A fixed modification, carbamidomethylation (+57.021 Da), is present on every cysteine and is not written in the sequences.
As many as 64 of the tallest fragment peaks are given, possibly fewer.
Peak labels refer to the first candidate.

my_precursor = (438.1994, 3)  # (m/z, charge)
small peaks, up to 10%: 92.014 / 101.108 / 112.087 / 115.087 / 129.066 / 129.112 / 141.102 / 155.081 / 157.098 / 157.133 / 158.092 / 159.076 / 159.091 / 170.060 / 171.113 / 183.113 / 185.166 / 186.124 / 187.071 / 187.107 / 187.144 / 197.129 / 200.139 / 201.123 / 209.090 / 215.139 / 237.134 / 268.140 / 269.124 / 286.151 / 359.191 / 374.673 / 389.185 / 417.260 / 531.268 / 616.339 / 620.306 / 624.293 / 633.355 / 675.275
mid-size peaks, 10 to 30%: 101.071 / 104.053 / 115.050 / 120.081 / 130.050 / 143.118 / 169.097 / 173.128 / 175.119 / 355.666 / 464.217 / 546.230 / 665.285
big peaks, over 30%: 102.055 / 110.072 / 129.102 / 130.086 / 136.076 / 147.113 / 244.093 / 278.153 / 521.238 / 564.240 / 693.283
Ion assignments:
- y1 +K, 147.113
- y2 +M, 278.153
- y4 +GE, 464.217
- y5 +G, 521.238
- y6 +V, 620.306
- b2 +ER, 286.151
- b4 +YD, 564.240
- b5 +E, 693.283
- y1-H2O, 129.102
- y1-NH3, 130.086
- y3-H2O, 389.185
- b2-H2O, 268.140
- b2-NH3, 269.124
- b4-H2O, 546.230
- b5-H2O, 675.275
- a1, 102.055
- a5, 665.285
- int. GG, 115.050
- int. VG, 157.098
- int. GE-CO, 159.076
- int. GE, 187.071
- int. GGE, 244.093
- imm(K), 101.108
- imm(M), 104.053
- imm(R-NH3), 112.087
- imm(R), 129.112
- imm(Y), 136.076
First choice: ERYDEVGGEMK
Assignment confidence: confident
Chemical formula: C54H85N15O21S | Precursor error: -0.1 ppm | Taxon: Phaeocystis antarctica | Neutral mass: 1311.576 Da

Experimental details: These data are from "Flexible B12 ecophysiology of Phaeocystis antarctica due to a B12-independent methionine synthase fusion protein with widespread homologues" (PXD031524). Sample organism: Phaeocystis antarctica. Cleavage enzyme: trypsin. The instrument used was Q Exactive.